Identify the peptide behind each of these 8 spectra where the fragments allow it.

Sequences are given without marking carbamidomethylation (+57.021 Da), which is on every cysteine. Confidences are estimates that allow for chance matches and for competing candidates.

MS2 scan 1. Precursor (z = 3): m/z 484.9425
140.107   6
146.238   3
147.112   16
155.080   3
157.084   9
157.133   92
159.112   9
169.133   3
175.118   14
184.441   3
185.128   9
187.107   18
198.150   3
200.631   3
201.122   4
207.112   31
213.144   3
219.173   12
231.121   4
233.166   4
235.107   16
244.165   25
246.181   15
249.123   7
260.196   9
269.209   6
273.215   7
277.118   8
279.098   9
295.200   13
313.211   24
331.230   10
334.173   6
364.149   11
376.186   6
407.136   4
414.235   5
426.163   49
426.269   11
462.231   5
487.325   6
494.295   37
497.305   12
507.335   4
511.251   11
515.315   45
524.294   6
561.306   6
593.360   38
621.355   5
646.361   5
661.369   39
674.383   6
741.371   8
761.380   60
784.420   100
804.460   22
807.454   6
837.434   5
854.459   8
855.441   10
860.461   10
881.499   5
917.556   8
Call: K(me)TVTAMDVVYALK
Conf.: probable, 85%
Modifications: methylation on K1; Share of listed intensity explained: 31%; Taxon: Homo sapiens; Neutral mass: 1451.806 Da
Annotation: y1 147.112, b2 244.165, y2 260.196, y3 331.230, internal-VYA 334.173, b4-H2O 426.269, a5 487.325, y4 494.295, b5-H2O 497.305, b5 515.315, y5 593.360, b6 646.361, b7 761.380, y7 807.454, b8 860.461

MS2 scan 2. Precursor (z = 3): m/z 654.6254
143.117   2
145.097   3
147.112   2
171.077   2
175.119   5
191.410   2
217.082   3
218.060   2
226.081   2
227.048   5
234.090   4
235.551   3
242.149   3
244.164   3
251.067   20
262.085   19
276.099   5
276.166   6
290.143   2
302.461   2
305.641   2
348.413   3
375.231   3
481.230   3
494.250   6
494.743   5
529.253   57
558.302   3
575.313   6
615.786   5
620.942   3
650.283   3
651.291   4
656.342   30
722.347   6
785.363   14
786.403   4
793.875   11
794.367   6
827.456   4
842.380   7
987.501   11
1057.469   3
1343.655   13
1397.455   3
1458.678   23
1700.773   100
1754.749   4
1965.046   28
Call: TCNQDLNECGLKPRPC
Conf.: secure, 99%
Modifications: only the fixed ones; Share of listed intensity explained: 61%; Taxon: Homo sapiens; Neutral mass: 1960.854 Da; Termini: one end was not made by the enzyme
Annotation: internal-CG 218.060, a2 234.090, b2 262.085, y2 276.099, y8++ 494.250, y4 529.253, y10++ 615.786, y15+++ 620.942, y13-NH3++ 785.363, y13++ 793.875, y7 827.456, y14-NH3++ 842.380, y8 987.501, y11 1343.655, y12 1458.678, y14 1700.773

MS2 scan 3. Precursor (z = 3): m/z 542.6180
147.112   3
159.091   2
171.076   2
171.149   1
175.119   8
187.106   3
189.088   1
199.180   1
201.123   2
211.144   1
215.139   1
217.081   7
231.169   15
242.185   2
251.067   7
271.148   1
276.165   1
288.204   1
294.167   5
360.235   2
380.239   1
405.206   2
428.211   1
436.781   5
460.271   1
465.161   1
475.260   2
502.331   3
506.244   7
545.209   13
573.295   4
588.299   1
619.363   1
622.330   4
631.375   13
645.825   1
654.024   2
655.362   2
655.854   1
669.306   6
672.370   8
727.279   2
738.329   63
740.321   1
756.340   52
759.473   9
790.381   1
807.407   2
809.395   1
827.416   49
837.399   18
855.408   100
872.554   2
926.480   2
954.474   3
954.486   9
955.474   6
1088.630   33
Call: SRSIEVFGQFN(deam)GKR
Conf.: probable, 90%
Modifications: deamidation on N11; Share of listed intensity explained: 7%; Taxon: Homo sapiens; Neutral mass: 1624.832 Da
Annotation: y1 175.119, y3 360.235, y4 475.260, b5 573.295, y5 622.330, b6 672.370, y7-NH3 790.381, y7 807.407, y8 954.474

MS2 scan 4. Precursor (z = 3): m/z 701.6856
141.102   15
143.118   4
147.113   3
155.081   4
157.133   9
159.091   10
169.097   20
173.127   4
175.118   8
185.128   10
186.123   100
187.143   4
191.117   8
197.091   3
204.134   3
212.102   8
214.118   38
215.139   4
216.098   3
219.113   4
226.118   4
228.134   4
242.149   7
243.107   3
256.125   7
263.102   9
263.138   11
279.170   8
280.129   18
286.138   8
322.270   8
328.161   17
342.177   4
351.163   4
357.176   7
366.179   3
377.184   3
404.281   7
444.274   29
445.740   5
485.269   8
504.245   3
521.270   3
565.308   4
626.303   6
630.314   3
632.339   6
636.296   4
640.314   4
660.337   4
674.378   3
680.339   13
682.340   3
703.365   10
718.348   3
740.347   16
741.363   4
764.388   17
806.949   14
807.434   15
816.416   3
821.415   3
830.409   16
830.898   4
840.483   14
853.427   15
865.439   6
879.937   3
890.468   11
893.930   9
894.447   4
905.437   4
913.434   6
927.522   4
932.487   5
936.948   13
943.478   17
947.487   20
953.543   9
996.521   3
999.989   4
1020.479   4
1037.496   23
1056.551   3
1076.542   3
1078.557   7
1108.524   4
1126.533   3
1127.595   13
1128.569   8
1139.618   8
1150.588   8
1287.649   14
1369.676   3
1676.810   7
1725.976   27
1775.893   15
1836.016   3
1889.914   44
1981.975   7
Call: NVNVQNFHISWKDGLAFN
Conf.: secure, 99%
Modifications: none; Share of listed intensity explained: 42%; Taxon: Homo sapiens; Neutral mass: 2102.035 Da; Termini: one end was not made by the enzyme
Annotation: W immonium 159.091, a2 186.123, b2-NH3 197.091, b2 214.118, internal-GLA 242.149, y2-NH3 263.102, y2 280.129, internal-DGL 286.138, b3 328.161, internal-NVQ 342.177, y3 351.163, internal-DGLA 357.176, y5-NH3 504.245, y5 521.270, y6 636.296, y7 764.388, y14-NH3++ 830.409, y15-NH3++ 879.937, y16-NH3++ 936.948, y9-NH3 1020.479, y9 1037.496, y10 1150.588, y11 1287.649, y14 1676.810, y15 1775.893, y16 1889.914

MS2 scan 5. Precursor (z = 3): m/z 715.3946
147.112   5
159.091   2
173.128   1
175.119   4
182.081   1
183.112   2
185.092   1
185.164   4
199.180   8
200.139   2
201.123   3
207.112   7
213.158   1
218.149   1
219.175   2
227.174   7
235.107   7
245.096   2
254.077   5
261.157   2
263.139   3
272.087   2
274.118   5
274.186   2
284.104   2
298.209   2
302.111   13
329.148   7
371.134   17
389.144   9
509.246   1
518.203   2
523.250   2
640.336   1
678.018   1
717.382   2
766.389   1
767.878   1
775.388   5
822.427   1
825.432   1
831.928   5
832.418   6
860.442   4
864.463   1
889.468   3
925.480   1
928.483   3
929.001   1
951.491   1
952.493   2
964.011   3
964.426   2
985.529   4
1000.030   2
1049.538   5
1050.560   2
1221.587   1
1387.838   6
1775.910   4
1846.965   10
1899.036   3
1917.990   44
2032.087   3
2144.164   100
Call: LLAALLEDEGGSGRPLLQAAK and a sodium ion in place of a proton (+21.982 Da), position not fixed by the fragments
Conf.: uncertain, 40%
Neutral mass: 2143.162 Da
Annotation: y1 147.112, a2 199.180, y2-H2O 200.139, y2-NH3 201.123, y2 218.149, b2 227.174, b3 298.209, y15++ 775.388, y16++ 831.928, b17++ 864.463, b18++ 928.483, b19++ 964.011, y17 1775.910, y18 1846.965, y19 1917.990, p 2144.164

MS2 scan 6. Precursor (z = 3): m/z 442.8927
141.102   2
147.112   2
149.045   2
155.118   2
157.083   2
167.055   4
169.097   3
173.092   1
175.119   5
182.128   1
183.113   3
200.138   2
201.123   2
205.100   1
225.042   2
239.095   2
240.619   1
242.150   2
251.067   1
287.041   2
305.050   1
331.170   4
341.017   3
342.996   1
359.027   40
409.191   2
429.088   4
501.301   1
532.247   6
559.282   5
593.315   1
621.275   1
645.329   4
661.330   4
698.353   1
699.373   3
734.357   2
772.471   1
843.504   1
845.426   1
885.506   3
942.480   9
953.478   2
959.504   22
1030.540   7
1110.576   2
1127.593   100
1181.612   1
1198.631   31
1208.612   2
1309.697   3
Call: RDHALLEEQ(deam)SK
Conf.: uncertain, 40%
Neutral mass: 1325.656 Da
Annotation: y1 147.112, y3-H2O++ 173.092, b3++ 205.100, b4++ 240.619, b3 409.191, b5 593.315, y5 621.275, y6 734.357

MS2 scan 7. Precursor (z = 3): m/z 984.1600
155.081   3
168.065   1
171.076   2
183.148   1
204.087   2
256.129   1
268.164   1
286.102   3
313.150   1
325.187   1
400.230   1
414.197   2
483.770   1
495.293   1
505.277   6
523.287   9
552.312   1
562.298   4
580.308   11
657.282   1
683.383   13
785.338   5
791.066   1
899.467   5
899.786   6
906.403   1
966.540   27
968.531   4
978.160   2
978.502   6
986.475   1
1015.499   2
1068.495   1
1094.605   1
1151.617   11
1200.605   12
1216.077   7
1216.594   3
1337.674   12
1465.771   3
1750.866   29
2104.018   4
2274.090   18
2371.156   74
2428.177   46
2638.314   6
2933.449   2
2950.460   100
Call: GPTGPIGPP(ox)GPAGQP(ox)GDKGEGGAP(ox)GLP(ox)GIAGPR
Conf.: outside chance, 35%
Neutral mass: 2949.458 Da
Annotation: b2 155.081, internal-P(ox)G 171.076, b3 256.129, internal-GPI 268.164, internal-P(ox)GD 286.102, b4 313.150, internal-GPIG 325.187, y4 400.230, internal-P(ox)GDK 414.197, y10++ 483.770, a6 495.293, b6-H2O 505.277, b6 523.287, a7 552.312, b7-H2O 562.298, b7 580.308, y7 683.383, y10 966.540, p-H2O+++ 978.160, p-H2O+++ iso1 978.502, y13 1151.617, b14 1200.605, y15 1337.674, y16 1465.771, y19 1750.866, y23 2104.018, y25 2274.090, y26 2371.156, y27 2428.177, y29 2638.314, p 2950.460

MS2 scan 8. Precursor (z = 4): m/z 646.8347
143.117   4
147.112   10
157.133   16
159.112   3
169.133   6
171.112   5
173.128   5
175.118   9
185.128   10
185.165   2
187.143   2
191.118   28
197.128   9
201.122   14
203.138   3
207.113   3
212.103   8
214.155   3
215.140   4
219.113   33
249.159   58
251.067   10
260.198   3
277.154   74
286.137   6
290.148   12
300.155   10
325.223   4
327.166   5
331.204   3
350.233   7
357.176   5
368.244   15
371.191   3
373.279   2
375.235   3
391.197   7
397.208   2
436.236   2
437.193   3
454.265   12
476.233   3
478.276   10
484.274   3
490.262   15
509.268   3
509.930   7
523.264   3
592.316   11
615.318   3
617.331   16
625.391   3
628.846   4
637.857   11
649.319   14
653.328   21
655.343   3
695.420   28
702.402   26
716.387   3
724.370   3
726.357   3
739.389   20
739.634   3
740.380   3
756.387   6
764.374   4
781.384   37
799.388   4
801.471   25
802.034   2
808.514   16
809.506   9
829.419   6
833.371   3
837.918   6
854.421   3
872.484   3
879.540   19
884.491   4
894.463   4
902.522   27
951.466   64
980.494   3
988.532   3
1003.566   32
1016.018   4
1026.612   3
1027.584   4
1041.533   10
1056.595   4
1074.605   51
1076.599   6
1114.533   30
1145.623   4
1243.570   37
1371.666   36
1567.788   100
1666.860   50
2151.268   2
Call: QLDQHLDLLKHSN(deam)FLGAYDSIR
Conf.: favoured, 65%
Also possible: QLDQ(deam)HLDLLKHSNFLGAYDSIR, outside chance, 15%
Taxon: Homo sapiens; Neutral mass: 2583.310 Da
Annotation (top candidate): y1 175.118, a2 214.155, y5++ 327.166, b3 357.176, y3 375.235, y7++ 391.197, y4 490.262, y16+++ 617.331, y5 653.328, y6 724.370, y7 781.384, b7-NH3 833.371, y8 894.463, y9 1041.533

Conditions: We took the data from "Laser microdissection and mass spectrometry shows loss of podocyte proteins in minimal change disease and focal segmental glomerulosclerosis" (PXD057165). The origin of the sample is Homo sapiens. FFPE kidney sections on PEN slides, deparaffinized; glomeruli laser-microdissected; proteins extracted by heating at 98°C in Tris/zwittergent, reduced with TCEP, alkylated with iodoacetamide, digested with trypsin/LysC; label-free LC-MS/MS on Q Exactive. The digestion used trypsin. Tandem mass spectra were obtained on Q Exactive.